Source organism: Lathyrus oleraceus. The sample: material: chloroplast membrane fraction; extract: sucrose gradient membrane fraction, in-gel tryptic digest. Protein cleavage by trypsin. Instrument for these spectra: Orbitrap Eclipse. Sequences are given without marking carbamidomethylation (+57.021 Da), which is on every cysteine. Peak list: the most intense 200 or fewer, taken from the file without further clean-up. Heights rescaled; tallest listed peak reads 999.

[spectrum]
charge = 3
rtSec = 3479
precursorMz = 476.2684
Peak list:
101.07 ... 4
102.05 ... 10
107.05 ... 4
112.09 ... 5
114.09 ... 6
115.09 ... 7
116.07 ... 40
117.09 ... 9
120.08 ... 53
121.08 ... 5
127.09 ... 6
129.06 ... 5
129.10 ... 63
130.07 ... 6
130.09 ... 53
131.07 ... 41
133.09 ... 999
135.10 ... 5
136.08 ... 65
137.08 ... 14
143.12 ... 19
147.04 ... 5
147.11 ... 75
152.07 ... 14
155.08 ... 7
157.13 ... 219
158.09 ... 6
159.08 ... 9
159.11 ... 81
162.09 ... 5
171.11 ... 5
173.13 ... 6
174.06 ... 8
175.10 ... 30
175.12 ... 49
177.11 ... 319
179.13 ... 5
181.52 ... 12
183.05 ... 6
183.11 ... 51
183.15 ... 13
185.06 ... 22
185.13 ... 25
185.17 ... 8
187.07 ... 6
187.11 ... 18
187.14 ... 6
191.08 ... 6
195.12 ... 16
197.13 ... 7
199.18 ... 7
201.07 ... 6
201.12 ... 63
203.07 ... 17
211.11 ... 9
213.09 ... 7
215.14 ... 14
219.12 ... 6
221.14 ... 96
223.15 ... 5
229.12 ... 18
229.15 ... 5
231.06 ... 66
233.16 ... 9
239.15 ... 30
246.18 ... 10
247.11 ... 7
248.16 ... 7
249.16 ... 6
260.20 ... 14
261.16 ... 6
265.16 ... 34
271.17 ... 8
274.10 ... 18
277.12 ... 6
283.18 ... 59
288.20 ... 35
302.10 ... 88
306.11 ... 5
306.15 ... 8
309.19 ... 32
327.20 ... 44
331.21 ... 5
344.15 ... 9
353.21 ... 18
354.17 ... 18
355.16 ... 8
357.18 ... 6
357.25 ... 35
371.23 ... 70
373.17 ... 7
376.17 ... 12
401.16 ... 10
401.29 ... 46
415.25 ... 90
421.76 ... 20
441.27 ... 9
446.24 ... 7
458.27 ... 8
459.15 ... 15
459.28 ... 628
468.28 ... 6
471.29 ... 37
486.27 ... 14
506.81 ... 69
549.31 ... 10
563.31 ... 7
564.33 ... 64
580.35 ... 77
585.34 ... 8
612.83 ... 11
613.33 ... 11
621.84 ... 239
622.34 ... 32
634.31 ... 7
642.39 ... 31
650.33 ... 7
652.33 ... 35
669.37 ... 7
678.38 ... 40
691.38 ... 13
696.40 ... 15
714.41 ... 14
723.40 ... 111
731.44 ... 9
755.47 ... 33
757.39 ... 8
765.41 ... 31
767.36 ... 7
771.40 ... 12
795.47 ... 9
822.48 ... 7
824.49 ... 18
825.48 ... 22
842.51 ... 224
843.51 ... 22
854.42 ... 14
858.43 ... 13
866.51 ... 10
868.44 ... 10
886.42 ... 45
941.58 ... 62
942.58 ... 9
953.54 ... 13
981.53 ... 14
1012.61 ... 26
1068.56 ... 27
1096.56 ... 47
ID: ALDDAVSLREPLK
P(correct): 99%
Not ruled out: none close
Elemental formula: C62H107N17O21 | Monoisotopic mass: 1425.7827 Da | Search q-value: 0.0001 | Protein: Geranylgeranyl diphosphate synthase (KIW84_042780, A0A9D4XGF5) | Position in protein: 91-103 | Protein's organism: Pisum sativum | Measured neutral mass: 1425.783 Da
Interpreted peaks:
mz,ion
102.05,imm E
112.09,imm R-NH3
129.10,y1-H2O
130.09,y1-NH3
147.11,y1
157.13,a2
179.13,y3++
185.13,b2
260.20,y2
302.10,internal-DDA
344.15,internal-LDD
357.25,y3
371.23,internal-AVSL
373.17,internal-DAVS
401.16,internal-DDAV
421.76,y7++
468.28,y4-H2O
471.29,y8++
486.27,internal-SLRE
506.81,y9++
564.33,y10++
612.83,y11-H2O++
613.33,y11-H2O++ isotope
621.84,y11++
622.34,y11++ isotope
642.39,y5
669.37,y12-H2O++
678.38,y12++
755.47,y6
824.49,y7-H2O
825.48,y7-NH3
842.51,y7
843.51,y7 isotope
941.58,y8
942.58,y8 isotope
1012.61,y9